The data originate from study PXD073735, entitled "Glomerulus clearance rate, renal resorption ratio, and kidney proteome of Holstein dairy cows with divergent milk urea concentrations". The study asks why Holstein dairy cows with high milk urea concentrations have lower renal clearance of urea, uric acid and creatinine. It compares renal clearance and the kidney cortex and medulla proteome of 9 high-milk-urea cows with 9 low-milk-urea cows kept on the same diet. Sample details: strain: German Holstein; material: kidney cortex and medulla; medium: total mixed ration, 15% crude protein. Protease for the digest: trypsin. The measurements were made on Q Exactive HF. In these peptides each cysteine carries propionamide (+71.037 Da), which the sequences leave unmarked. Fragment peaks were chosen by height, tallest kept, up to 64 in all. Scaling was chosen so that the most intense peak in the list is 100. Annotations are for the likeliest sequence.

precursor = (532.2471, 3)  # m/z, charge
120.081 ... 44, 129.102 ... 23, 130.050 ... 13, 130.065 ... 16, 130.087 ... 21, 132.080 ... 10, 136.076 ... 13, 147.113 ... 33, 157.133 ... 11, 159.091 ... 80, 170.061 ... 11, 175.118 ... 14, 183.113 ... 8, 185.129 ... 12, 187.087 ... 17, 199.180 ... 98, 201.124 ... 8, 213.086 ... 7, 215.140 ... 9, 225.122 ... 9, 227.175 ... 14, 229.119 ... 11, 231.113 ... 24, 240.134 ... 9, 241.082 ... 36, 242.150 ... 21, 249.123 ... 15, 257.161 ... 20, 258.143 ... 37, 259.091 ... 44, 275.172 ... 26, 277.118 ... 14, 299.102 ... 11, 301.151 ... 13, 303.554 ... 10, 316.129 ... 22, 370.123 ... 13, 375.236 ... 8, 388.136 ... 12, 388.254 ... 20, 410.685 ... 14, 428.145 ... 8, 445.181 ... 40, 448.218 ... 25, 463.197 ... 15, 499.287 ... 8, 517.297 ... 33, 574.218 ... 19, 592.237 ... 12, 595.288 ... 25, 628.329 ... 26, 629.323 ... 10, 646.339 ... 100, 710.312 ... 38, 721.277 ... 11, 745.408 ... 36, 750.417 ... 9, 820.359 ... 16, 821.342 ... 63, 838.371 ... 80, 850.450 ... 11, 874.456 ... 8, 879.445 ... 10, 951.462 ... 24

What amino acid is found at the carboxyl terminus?
The residue is lysine (K).

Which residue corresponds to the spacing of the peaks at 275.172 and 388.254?
A difference of 113.082 is observed; it matches leucine or isoleucine (L/I), residue mass 113.084.

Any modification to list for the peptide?
No, there is none to report.

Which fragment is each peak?
- 147.113: y1
- 275.172: y2
- 388.254: y3
- 517.297: y4
- 646.339: y5
- 745.408: y6
- 874.456: y7
- 277.118: b2
- 463.197: b3
- 592.237: b4
- 721.277: b5
- 129.102: y1-H2O
- 130.087: y1-NH3
- 257.161: y2-H2O
- 258.143: y2-NH3
- 499.287: y4-H2O
- 628.329: y5-H2O
- 445.181: b3-H2O
- 249.123: a2
- 201.124: internal-EV-CO
- 229.119: internal-EV
- 241.082: internal-EE-H2O
- 242.150: internal-IQ
- 259.091: internal-EE
- 316.129: internal-WE
- 370.123: internal-EEE-H2O
- 388.136: internal-EEE
- 120.081: immonium F
- 159.091: immonium W

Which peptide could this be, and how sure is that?
#1 EFWEEEVEEIQK (prob. 99%)

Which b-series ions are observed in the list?
b2, b3, b4 and b5.

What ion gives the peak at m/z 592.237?
It is b4 at m/z 592.237: the first 4 residues (EFWE), charge 1+.

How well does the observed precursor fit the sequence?
-0.2 ppm, based on a calculated m/z of 532.2472.